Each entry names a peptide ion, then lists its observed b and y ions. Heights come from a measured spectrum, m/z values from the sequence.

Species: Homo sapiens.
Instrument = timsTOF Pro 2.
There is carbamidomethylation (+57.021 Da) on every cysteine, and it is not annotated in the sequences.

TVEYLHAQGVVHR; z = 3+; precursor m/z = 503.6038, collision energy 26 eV
312.178 47 y2
411.246 45 y3
452.249 71 y8^2
508.791 55 y9^2
567.336 47 y5
590.323 55 y10^2
654.844 100 y11^2
695.395 14 y6
704.378 41 y12^2
743.372 29 b6
766.432 69 y7
903.491 23 y8
1016.575 12 y9

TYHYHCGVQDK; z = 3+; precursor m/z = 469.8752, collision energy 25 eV
262.140 45 y2
390.198 64 y3
402.177 34 b3
422.193 89 y7^2
503.724 66 y8^2
546.288 42 y5
572.254 100 y9^2
573.743 35 b9^2
631.256 47 b10^2
653.785 40 y10^2
706.319 53 y6
843.378 54 y7
919.352 43 b7
1006.441 32 y8

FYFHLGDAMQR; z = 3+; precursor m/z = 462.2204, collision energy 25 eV
434.218 100 y3
464.227 98 y8^2
505.255 36 y4
537.761 97 y9^2
605.771 7 b10^2
619.293 83 y10^2
620.282 94 y5
677.304 29 y6
790.388 81 y7
927.447 68 y8